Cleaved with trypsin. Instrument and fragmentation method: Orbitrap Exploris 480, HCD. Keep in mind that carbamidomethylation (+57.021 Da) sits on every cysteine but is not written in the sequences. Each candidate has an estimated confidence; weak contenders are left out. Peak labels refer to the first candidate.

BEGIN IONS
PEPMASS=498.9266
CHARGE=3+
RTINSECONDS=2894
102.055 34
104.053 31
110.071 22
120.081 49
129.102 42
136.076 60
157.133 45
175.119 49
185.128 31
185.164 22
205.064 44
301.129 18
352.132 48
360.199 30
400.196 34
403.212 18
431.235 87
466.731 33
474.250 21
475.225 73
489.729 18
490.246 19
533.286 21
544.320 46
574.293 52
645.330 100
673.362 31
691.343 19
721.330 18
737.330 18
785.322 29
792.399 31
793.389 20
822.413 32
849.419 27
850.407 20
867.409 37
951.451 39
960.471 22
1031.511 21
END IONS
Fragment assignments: 175.119 = y(1), 360.199 = y(3), 431.235 = y(4), 544.320 = y(5), 673.362 = y(6), 960.471 = y(9), 1031.511 = y(10), 691.343 = y(14)^2, 185.128 = b(2), 822.413 = b(9), 951.451 = b(10), 157.133 = a(2), 102.055 = E immonium, 110.071 = H immonium
Potential peptides:
- LAAAHASAEELANAR - confident
Modifications: none; Error: -0.5 ppm; Explained intensity: 36%; Cleavages seen: 9 of 14; From protein: Type I restriction enzyme R subunit (hsdRch, Q1MKA9); Species: Rhizobium johnstonii; Residues whose order the peaks leave open: A3-H5, S7-E9, N13-A14
Probably co-isolated: M[Oxidation]GFAVGNER, charge 2, m/z 498.73; its peaks: 205.064 = b(2), 352.132 = b(3), 475.225 = y(4), 574.293 = y(5), 645.330 = y(6), 792.399 = y(7), 849.419 = y(8)